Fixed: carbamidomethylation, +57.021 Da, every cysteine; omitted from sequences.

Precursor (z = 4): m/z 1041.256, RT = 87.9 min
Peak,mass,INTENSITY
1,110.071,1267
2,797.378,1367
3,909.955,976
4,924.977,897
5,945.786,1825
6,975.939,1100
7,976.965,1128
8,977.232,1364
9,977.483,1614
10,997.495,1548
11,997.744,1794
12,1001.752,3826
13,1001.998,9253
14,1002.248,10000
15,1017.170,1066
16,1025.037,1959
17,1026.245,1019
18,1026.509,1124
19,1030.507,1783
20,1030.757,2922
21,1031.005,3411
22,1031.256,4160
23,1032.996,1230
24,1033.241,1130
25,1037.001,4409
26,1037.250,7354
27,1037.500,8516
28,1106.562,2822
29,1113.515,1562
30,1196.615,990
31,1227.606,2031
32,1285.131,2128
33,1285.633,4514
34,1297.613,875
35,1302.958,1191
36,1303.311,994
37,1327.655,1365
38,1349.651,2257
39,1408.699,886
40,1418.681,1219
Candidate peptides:
#1 (carb)-DVPGDRTTIDLTHEDNQYSIGNLRPDTEYEVSLISR [doubtful]
Peak identities: 1002.248 [y35++++ 13C2], 1001.998 [y35++++ 13C], 1037.500 [p-NH3++++ 13C2], 1037.250 [p-NH3++++ 13C], 1285.633 [y22++ 13C], 1037.001 [p-NH3++++], 1001.752 [y35++++], 1106.562 [y19++], 1349.651 [y23++], 1285.131 [y22++], 1227.606 [y21++], 1025.037 [y18++], 945.786 [y24+++], 1113.515 [b10+], 797.378 [b14++], 1327.655 [b12+], 110.071 [Imm-H], 975.939 [b17++], 1017.170 [y26+++], 1196.615 [y10+], 924.977 [y16++], 1408.699 [y12+]

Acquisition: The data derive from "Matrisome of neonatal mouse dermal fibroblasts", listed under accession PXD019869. The sample was obtained from Mus musculus. Conditions of this sample: material: extracellular matrix deposited by neonatal dermal fibroblasts; genotype: Spag17 heterozygous; extract: decellularized matrix, urea solubilized, deglycosylated, Lys-C/trypsin digest. Digested with trypsin. The instrument was LTQ Orbitrap Velos.